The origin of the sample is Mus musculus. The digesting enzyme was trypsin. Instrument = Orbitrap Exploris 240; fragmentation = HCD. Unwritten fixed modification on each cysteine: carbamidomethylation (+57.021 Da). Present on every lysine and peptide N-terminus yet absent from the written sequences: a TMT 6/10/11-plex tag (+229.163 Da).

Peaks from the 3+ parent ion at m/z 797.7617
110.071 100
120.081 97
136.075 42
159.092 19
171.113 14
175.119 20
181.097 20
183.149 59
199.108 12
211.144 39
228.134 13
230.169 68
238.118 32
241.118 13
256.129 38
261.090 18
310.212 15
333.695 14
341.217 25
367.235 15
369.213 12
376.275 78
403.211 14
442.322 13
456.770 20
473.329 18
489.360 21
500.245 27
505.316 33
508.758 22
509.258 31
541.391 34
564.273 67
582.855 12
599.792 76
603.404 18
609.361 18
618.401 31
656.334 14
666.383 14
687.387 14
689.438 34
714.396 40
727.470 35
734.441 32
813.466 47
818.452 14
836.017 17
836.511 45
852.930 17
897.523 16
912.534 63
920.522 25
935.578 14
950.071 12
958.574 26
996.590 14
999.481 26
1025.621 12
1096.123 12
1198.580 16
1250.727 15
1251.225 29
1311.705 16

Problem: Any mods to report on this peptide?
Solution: Yes, the peptide carries oxidation on M6.

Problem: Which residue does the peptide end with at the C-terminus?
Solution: It is lysine (K).

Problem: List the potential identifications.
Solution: VLVWPM[Oxidation]EFSHWMNIK (99%)

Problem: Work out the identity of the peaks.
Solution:
ion	m/z
immonium H	110.071
immonium F	120.081
y_1	376.275
tag ion	230.169
b_4	727.470
b_3	541.391
y_4	734.441
y_5	920.522
y_2	489.360
immonium W	159.092
y_3	603.404
b_2	442.322

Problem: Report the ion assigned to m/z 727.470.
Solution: m/z 727.470 is b_4: the first 4 residues (VLVW), charge 1+.